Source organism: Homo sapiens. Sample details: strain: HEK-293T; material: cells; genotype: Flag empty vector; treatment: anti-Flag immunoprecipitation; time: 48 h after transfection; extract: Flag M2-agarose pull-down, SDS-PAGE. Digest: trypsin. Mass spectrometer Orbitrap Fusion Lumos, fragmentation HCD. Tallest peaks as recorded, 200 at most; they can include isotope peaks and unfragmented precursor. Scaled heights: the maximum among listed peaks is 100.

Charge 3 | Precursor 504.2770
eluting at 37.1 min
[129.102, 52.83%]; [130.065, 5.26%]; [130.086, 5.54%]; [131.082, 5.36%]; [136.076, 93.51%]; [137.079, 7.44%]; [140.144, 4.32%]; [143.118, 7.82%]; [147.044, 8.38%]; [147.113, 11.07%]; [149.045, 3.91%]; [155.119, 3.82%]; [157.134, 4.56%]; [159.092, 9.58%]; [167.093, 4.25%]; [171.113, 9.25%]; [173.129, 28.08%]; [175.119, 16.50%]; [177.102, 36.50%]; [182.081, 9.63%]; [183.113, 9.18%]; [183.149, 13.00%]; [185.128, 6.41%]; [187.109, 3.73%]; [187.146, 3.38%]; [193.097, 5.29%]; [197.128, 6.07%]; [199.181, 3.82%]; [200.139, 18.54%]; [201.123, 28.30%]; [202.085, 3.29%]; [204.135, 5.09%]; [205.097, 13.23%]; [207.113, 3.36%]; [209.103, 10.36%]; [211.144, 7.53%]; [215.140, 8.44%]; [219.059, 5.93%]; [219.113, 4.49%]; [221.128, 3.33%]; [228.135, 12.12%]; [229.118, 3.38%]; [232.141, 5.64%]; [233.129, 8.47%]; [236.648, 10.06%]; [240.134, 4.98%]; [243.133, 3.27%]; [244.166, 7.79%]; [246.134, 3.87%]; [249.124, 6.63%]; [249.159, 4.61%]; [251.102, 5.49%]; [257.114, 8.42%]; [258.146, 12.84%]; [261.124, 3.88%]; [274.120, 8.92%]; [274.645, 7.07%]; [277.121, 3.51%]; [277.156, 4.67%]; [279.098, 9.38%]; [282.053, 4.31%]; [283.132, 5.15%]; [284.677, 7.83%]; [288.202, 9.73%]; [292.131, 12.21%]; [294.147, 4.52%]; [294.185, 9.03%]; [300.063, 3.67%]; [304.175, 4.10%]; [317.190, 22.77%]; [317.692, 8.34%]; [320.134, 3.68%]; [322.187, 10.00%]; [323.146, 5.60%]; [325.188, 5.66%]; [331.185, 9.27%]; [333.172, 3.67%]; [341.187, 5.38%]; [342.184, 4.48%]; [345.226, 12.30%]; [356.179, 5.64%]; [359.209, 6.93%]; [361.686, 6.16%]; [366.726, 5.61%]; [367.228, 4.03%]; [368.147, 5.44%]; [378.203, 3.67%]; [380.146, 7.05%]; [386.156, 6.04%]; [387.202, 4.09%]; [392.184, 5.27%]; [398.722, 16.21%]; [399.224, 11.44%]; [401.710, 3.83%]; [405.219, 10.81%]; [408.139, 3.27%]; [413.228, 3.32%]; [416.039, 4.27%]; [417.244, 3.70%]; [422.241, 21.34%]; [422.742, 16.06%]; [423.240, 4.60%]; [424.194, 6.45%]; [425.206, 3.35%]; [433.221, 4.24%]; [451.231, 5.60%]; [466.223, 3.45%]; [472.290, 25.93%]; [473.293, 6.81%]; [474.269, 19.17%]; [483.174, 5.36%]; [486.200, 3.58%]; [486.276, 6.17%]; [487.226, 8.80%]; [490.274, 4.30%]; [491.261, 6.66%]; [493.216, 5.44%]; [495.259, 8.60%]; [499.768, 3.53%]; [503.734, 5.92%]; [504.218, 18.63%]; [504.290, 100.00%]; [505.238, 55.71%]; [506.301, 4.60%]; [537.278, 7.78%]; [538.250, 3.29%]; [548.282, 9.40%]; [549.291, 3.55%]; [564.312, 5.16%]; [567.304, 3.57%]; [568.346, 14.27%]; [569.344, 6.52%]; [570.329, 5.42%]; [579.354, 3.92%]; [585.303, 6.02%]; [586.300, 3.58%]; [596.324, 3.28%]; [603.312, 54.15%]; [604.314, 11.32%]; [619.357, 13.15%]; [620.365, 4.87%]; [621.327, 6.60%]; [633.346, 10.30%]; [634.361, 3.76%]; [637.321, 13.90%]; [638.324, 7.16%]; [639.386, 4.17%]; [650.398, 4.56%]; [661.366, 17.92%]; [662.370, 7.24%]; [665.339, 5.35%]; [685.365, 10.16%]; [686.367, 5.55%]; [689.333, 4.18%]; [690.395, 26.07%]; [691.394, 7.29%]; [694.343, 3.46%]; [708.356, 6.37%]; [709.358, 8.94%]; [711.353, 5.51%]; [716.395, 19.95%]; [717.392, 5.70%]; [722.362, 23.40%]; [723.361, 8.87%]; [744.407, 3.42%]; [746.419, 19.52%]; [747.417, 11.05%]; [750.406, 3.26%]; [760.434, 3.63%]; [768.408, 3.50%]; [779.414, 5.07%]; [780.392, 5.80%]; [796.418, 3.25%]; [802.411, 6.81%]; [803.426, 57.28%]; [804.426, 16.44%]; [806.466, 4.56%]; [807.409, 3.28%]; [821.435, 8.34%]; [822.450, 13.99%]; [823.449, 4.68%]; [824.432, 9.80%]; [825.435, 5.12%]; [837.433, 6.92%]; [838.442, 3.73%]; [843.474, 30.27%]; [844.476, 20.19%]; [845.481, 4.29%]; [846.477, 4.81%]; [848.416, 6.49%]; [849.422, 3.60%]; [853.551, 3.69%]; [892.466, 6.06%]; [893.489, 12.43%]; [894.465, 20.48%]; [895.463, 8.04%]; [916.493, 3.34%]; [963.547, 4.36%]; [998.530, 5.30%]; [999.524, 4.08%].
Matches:
1) H[Carbamidomethyl]QTLQGVAFPISR (confidence 55%)
2) [Carbamidomethyl]-HQTLQGVAFPISR (confidence 15%)
3) none of these (confidence 30%)
The fragments leave the site open.
Peak assignments for the leading candidate:
* 803.426 = b7-H2O
* 690.395 = y6
* 472.290 = y4
* 722.362 = b6
* 175.119 = y1
* 804.426 = b7-H2O 13C
* 619.357 = y5
* 228.135 = y4-NH3(2+)
* 236.648 = y4(2+)
* 723.361 = b6 13C
* 821.435 = b7
* 537.278 = b4
* 691.394 = y6 13C
* 473.293 = y4 13C
* 424.194 = b3
* 361.686 = b6(2+)
* 892.466 = b8
* 323.146 = b2
* 665.339 = b5
* 620.365 = y5 13C
* 846.477 = y8
* 167.093 = a1
* 333.172 = b5(2+)